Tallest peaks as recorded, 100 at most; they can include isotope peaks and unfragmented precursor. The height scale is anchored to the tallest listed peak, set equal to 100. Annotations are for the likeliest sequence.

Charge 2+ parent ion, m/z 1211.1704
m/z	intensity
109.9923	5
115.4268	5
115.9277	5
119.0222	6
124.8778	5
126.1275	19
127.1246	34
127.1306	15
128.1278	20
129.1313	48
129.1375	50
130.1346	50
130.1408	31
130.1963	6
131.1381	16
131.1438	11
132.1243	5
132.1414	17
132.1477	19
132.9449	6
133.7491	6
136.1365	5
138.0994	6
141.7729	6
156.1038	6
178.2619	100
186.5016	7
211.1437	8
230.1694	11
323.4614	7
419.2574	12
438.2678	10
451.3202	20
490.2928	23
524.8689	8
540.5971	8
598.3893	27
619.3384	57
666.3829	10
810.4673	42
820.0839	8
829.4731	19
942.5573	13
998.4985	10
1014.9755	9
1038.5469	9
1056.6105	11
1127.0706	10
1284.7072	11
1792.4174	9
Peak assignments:
reporter 126.1275
reporter 127.1246
reporter 127.1306
reporter 128.1278
reporter 129.1313
reporter 129.1375
reporter 130.1346
reporter 130.1408
reporter 131.1381
reporter 131.1438
reporter 132.1414
reporter 132.1477
int PL 211.1437
b1 419.2574
int PLIN 438.2678
y1 451.3202
b2 490.2928
y2 598.3893
b3 619.3384
int PLINLD 666.3829
y4 810.4673
b5 829.4731
b6 942.5573
y6 1038.5469
b7 1056.6105
b9 1284.7072
Best hit: (+304.21)-NAEPLINLDVNNPDFK(+304.21), confident
Mods: a TMTpro tag on the N-terminus and a TMTpro tag on K16
Formula: C96[13C]14H175N23[15N]4O33
Calculated monoisotopic mass: 2420.3197 Da
Precursor mass error: +2.7 ppm
Bond coverage: 11 of 15

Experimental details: Origin (species): Mus musculus. Experimental condition: material: heart. Protease for the digest: trypsin. These are HCD spectra acquired on Orbitrap Fusion Lumos.